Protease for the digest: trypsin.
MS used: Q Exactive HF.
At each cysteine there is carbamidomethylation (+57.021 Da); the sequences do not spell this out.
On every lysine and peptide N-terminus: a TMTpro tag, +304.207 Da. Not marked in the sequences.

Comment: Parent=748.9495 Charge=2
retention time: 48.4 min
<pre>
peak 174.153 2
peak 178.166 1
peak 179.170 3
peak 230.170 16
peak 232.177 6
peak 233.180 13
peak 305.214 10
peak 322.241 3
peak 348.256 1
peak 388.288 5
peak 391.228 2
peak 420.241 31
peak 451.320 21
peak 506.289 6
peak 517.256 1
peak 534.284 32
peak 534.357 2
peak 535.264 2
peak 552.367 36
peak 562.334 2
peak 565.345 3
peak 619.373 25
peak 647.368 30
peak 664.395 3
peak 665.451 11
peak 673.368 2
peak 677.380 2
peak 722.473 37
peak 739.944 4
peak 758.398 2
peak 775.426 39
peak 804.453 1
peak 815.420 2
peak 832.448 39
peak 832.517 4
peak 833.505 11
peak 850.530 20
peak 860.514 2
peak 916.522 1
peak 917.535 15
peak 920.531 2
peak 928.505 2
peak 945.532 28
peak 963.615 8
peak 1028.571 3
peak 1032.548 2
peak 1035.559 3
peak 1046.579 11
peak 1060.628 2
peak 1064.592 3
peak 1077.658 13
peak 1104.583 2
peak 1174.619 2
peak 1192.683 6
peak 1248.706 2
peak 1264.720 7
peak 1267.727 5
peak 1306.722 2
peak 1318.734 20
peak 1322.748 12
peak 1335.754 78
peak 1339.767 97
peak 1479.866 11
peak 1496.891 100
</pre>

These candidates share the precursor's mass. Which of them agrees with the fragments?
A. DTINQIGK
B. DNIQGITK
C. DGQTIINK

The answer is B.

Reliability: 0.99
Peak assignments: 451.320: y1, 552.367: y2, 665.451: y3, 722.473: y4, 850.530: y5, 963.615: y6, 1077.658: y7, 420.241: b1, 534.284: b2, 647.368: b3, 775.426: b4, 832.448: b5, 945.532: b6, 1046.579: b7, 534.357: y2-H2O, 832.517: y5-H2O, 833.505: y5-NH3, 1060.628: y7-NH3, 517.256: b2-NH3, 758.398: b4-NH3, 815.420: b5-NH3, 928.505: b6-NH3, 1028.571: b7-H2O, 506.289: a2, 619.373: a3, 804.453: a5, 917.535: a6, 739.944: parent-H2O^2, 1496.891: parent, 305.214: intact tag